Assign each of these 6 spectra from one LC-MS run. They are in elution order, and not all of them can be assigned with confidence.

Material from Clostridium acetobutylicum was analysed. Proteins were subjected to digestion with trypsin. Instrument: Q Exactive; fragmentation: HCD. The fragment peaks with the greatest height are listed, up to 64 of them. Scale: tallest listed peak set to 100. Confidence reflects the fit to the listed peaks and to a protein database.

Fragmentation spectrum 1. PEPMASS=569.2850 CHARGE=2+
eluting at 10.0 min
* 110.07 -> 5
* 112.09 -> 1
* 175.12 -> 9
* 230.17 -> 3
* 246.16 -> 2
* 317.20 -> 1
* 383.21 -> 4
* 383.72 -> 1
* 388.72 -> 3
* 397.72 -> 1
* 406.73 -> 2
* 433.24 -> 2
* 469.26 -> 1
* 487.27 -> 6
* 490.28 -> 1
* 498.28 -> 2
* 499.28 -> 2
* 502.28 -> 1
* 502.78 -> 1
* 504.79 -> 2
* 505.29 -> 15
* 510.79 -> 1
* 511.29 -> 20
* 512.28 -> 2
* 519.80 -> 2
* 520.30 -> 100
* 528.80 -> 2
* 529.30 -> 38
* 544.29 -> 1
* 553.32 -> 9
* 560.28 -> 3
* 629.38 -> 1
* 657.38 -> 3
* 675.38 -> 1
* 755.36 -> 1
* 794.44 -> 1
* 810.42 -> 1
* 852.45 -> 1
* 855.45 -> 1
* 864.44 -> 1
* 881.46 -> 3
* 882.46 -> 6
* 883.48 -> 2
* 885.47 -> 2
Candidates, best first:
- [TMT6plex]-SST[Phospho]GLHAR: 50%
- [TMT6plex]-SS[Phospho]TGLHAR: 45%
- [TMT6plex]-S[Phospho]STGLHAR: 5%
What each peak is (first sequence): 175.12: y1 | 246.16: y2 | 383.21: y3 | 553.32: y5 | 317.20: b1 | 755.36: b5 | 487.27: b3-98 | 544.29: b4-98 | 657.38: b5-98 | 794.44: b6-98 | 397.72: b6-98^2 | 433.24: b7-98^2 | 520.30: parent-98^2 | 560.28: parent-18^2 | 110.07: imm. H | 112.09: imm. R-17 | 230.17: whole tag

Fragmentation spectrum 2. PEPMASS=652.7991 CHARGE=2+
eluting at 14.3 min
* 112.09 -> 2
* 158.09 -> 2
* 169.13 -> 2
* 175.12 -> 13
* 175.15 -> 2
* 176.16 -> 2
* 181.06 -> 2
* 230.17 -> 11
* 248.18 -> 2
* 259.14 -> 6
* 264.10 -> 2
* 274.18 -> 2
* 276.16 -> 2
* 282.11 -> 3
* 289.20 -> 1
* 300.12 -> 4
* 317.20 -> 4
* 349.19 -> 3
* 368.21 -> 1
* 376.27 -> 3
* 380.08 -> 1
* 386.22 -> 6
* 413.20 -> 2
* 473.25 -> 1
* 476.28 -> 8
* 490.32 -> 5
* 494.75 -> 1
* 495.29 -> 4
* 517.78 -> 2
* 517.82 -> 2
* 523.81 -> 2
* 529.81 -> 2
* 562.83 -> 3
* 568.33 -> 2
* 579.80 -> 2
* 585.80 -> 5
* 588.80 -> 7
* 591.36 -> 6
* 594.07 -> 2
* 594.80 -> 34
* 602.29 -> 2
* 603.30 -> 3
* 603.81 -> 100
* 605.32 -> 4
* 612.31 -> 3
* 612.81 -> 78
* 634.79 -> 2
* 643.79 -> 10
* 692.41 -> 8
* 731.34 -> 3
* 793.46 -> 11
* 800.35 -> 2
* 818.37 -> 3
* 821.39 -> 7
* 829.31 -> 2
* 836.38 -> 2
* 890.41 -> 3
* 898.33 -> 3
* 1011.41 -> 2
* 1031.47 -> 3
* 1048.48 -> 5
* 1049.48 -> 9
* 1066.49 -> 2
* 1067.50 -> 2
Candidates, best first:
- [TMT6plex]-SS[Phospho]SEESITR: 98%
Monoisotopic mass: 1303.5860 Da
What each peak is: 175.12: y1 | 276.16: y2 | 476.28: y4 | 605.32: y5 | 821.39: y7 | 317.20: b1 | 829.31: b5 | 158.09: y1-17 | 259.14: y2-17 | 890.41: y8-98 | 386.22: b2-98 | 473.25: b3-98 | 602.29: b4-98 | 731.34: b5-98 | 818.37: b6-98 | 898.33: b6-18 | 1011.41: b7-18 | 289.20: a1 | 603.81: parent-98^2 | 643.79: parent-18^2 | 112.09: imm. R-17 | 230.17: whole tag

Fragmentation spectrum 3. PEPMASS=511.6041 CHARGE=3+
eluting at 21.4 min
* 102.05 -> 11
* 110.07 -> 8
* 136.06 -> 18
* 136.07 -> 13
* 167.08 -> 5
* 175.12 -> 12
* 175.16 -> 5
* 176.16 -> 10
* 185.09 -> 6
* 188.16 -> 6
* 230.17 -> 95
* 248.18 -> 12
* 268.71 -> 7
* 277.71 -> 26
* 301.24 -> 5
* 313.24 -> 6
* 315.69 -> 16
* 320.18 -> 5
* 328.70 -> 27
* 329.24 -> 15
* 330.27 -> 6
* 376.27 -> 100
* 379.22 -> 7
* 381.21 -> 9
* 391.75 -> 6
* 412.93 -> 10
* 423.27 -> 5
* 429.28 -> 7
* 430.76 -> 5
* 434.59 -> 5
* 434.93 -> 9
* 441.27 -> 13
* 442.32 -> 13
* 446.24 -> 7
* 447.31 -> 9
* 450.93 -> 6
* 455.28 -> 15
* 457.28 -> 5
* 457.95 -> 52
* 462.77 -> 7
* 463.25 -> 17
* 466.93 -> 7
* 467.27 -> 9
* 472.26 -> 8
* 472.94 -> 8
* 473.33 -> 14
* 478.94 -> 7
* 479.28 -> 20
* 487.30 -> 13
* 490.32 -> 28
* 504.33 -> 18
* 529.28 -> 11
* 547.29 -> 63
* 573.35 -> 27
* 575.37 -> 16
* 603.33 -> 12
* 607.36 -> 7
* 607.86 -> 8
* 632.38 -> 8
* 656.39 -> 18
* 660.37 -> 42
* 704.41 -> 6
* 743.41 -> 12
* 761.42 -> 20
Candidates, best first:
- [TMT6plex]-ESTITTT[Phospho]NK[TMT6plex]: 90%
- [TMT6plex]-ESTITT[Phospho]TNK[TMT6plex]: 5%
Monoisotopic mass: 1531.7900 Da
What each peak is (first sequence): 376.27: y1 | 490.32: y2 | 446.24: b2 | 547.29: b3 | 660.37: b4 | 761.42: b5 | 573.35: y3-98 | 529.28: b3-18 | 743.41: b5-18 | 632.38: a4 | 478.94: parent-98^3 | 102.05: imm. E | 230.17: whole tag

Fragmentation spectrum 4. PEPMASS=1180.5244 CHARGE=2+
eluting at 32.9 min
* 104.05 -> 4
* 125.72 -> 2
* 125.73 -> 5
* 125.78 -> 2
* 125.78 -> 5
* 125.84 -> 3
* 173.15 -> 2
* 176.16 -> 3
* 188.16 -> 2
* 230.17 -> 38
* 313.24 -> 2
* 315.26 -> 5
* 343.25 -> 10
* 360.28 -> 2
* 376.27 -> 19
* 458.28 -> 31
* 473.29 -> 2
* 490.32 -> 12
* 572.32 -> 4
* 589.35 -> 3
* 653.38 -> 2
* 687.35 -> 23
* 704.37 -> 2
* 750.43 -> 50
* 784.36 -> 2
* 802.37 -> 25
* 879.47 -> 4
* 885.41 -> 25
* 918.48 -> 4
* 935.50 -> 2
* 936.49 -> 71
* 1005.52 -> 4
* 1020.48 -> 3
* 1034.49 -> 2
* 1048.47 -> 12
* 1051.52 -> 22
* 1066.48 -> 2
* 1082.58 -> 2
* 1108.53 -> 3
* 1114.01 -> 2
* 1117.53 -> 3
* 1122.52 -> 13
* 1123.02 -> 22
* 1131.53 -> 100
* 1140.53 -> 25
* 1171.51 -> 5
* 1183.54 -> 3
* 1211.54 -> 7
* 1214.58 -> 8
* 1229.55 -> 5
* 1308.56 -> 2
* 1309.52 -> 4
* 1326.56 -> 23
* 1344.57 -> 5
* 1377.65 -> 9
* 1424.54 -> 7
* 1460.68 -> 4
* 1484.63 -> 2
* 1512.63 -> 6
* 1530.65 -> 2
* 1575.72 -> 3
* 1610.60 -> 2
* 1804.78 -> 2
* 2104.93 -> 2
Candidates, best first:
- [TMT6plex]-LDNDDTYY[Phospho]N[Deamidated]GEPYNK[TMT6plex]: 90%
Monoisotopic mass: 2359.0299 Da
What each peak is: 376.27: y1 | 490.32: y2 | 653.38: y3 | 750.43: y4 | 879.47: y5 | 936.49: y6 | 1051.52: y7 | 343.25: b1 | 458.28: b2 | 572.32: b3 | 687.35: b4 | 802.37: b5 | 1066.48: b7 | 1309.52: b8 | 1424.54: b9 | 1610.60: b11 | 473.29: y2-17 | 918.48: y6-18 | 1034.49: y7-17 | 784.36: b5-18 | 885.41: b6-18 | 1048.47: b7-18 | 315.26: a1 | 1131.53: parent-98^2 | 1171.51: parent-18^2 | 230.17: whole tag

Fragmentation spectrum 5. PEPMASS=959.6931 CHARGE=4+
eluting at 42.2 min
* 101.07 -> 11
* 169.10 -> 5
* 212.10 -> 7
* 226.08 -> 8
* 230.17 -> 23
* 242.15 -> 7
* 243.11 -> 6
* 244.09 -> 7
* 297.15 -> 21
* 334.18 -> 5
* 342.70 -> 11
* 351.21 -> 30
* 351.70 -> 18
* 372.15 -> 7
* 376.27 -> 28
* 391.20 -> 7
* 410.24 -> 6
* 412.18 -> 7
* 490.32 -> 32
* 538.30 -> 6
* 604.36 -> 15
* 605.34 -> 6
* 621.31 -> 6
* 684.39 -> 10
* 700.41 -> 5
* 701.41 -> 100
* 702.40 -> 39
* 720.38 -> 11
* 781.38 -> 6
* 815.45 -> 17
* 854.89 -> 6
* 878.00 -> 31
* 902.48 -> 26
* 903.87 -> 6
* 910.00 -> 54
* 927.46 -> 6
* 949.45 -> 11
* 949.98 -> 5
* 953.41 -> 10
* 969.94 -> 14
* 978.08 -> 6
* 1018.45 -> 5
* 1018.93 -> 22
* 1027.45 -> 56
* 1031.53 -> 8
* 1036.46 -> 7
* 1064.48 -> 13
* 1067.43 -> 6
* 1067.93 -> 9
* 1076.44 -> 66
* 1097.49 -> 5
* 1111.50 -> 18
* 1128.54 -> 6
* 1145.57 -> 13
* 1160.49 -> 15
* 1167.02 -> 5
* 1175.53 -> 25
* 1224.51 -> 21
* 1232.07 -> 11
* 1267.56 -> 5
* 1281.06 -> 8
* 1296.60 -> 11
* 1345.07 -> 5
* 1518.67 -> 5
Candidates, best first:
- [TMT6plex]-NNYVNDDEEFT[Phospho]RVMDPAQIQNESNPNNK[TMT6plex] via the M+2 peak: 95%
Monoisotopic mass: 3832.7406 Da
What each peak is: 376.27: y1 | 490.32: y2 | 604.36: y3 | 701.41: y4 | 351.21: y4^2 | 815.45: y5 | 902.48: y6 | 1031.53: y7 | 1145.57: y8 | 621.31: b3 | 720.38: b4 | 949.45: b6 | 1064.48: b7 | 903.87: b12^2 | 953.41: b13^2 | 1018.93: b14^2 | 1076.44: b15^2 | 1160.49: b17^2 | 1224.51: b18^2 | 1281.06: b19^2 | 1345.07: b20^2 | 684.39: y4-17 | 342.70: y4-17^2 | 1128.54: y8-17 | 854.89: b12-98^2 | 969.94: b14-98^2 | 1027.45: b15-98^2 | 1067.43: b15-18^2 | 1067.93: b15-17^2 | 1111.50: b17-98^2 | 1232.07: b19-98^2 | 169.10: int. PA | 212.10: int. NP | 226.08: int. NE-18 | 242.15: int. QI | 243.11: int. QN | 244.09: int. NE | 297.15: int. PAQ | 372.15: int. QNE | 410.24: int. PAQI | 412.18: int. DPAQ | 538.30: int. PAQIQ | 101.07: imm. Q | 230.17: whole tag

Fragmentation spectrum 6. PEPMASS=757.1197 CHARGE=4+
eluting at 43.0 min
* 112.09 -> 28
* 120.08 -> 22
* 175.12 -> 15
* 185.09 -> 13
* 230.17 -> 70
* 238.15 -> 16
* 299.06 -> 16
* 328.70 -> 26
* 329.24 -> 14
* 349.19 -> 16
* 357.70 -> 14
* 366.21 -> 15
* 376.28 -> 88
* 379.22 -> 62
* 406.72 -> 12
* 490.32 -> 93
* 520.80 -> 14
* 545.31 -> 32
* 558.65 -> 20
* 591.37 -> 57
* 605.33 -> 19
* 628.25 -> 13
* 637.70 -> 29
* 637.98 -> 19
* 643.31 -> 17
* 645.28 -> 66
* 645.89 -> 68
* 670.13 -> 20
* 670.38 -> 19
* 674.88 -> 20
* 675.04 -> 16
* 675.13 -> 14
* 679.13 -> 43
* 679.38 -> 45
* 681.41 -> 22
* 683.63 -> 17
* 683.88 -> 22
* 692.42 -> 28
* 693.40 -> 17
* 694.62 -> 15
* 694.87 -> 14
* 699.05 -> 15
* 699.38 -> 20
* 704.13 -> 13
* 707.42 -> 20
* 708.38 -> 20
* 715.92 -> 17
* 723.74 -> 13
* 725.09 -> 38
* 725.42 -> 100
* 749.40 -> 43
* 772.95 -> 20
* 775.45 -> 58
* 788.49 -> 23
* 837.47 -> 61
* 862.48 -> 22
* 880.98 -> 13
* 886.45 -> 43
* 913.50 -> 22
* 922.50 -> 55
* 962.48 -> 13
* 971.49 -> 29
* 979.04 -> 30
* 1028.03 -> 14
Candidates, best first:
- [TMT6plex]-VTDFGIAK[TMT6plex]AS[Phospho]NEST[Phospho]IT[Phospho]TTNK[TMT6plex]: 65%
- [TMT6plex]-VTDFGIAK[TMT6plex]AS[Phospho]NES[Phospho]TIT[Phospho]TTNK[TMT6plex]: 20%
- [TMT6plex]-VTDFGIAK[TMT6plex]AS[Phospho]NEST[Phospho]ITT[Phospho]TNK[TMT6plex]: 5%
What each peak is (first sequence): 376.28: y1 | 490.32: y2 | 591.37: y3 | 692.42: y4 | 329.24: b1 | 545.31: b3 | 749.40: b5 | 862.48: b6 | 645.89: b8^2 | 681.41: b9^2 | 886.45: b12^2 | 775.45: y5-98 | 715.92: b10-98^2 | 772.95: b11-98^2 | 837.47: b12-98^2 | 880.98: b13-98^2 | 971.49: b14-98^2 | 1028.03: b15-98^2 | 120.08: imm. F | 230.17: whole tag